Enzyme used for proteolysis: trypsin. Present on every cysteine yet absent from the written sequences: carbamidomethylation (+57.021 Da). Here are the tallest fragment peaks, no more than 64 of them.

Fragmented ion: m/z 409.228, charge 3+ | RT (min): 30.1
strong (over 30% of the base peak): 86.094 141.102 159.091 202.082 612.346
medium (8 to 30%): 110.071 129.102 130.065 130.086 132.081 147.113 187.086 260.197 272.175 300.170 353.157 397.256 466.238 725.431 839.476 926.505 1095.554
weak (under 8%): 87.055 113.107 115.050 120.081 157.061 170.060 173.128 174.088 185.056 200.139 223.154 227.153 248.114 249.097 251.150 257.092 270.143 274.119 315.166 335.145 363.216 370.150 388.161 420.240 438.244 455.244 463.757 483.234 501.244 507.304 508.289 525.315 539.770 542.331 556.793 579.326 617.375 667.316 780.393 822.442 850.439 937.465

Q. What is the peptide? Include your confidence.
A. LWSNLSQHIK [0.99]

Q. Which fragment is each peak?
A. 86.094 is imm. L/I; 612.346 is y5; 159.091 is imm. W; 202.082 is internal-SN; 725.431 is y6; 272.175 is a2; 926.505 is y8; 147.113 is y1; 397.256 is y3; 839.476 is y7; 300.170 is b2; 466.238 is internal-LSQH; 110.071 is imm. H; 1095.554 is y9-NH3; 129.102 is y1-H2O; 353.157 is internal-SQH; 130.086 is y1-NH3; 260.197 is y2; 251.150 is internal-HI; 525.315 is y4; 508.289 is y4-NH3; 463.757 is y8++; 507.304 is y4-H2O; 455.244 is y8-NH3++; 274.119 is internal-WS; 501.244 is b4; 315.166 is internal-SNL; 223.154 is internal-HI-CO; 87.055 is imm. N; 822.442 is y7-NH3; 174.088 is internal-SN-CO; 335.145 is internal-SQH-H2O; 363.216 is y6++; 483.234 is b4-H2O; 420.240 is y7++; 388.161 is internal-WSN; 556.793 is y9++; 370.150 is internal-WSN-H2O

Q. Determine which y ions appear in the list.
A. y1, y2, y3, y4, y5, y6, y7, y8 and y9.

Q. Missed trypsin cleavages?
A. Missed sites: 0.